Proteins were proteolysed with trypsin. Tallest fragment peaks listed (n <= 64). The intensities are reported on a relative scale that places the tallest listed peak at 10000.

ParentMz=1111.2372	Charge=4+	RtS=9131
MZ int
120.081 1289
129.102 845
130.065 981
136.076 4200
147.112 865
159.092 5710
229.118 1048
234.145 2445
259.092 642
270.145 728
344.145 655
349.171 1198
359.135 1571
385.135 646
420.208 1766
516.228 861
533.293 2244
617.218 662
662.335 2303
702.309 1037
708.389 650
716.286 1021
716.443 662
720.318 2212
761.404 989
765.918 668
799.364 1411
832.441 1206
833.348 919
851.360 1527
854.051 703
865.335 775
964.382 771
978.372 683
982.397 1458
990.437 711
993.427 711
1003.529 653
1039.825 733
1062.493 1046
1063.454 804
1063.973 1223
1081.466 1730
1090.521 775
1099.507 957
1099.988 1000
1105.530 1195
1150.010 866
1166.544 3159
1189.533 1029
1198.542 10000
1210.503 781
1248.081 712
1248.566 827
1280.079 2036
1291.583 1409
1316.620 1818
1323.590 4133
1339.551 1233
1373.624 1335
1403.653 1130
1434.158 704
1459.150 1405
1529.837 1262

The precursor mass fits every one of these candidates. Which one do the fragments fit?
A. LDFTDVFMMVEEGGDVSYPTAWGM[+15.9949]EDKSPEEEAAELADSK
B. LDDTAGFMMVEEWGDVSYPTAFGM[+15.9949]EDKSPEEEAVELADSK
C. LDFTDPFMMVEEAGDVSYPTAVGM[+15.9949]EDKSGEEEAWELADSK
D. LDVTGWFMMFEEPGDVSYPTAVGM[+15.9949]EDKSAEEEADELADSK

B, namely LDDTAGFMMVEEWGDVSYPTAFGM[+15.9949]EDKSPEEEAVELADSK.

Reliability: very strong
What each peak is: 147.11: y1, 234.15: y2, 349.17: y3, 420.21: y4, 533.29: y5, 662.34: y6, 761.40: y7, 832.44: y8, 1090.52: y10, 1316.62: y12, 1403.65: y13, 990.44: y18(2+), 1063.97: y19(2+), 1150.01: y21(2+), 1198.54: y22(2+), 799.36: y22(3+), 1280.08: y23(2+), 1323.59: y24(2+), 1459.15: y27(2+), 229.12: b2, 344.15: b3, 516.23: b5, 720.32: b7, 851.36: b8, 982.40: b9, 1081.47: b10, 1210.50: b11, 1339.55: b12, 129.10: y1-H2O, 1166.54: y22-CH4SO(2+), 1189.53: y22-H2O(2+), 1248.08: y23-CH4SO(2+), 1291.58: y24-CH4SO(2+), 702.31: b7-H2O, 833.35: b8-H2O, 964.38: b9-H2O, 1063.45: b10-H2O, 259.09: int(EE), 270.15: int(PTA), 359.14: int(WGD), 120.08: imm. F, 136.08: imm. Y, 159.09: imm. W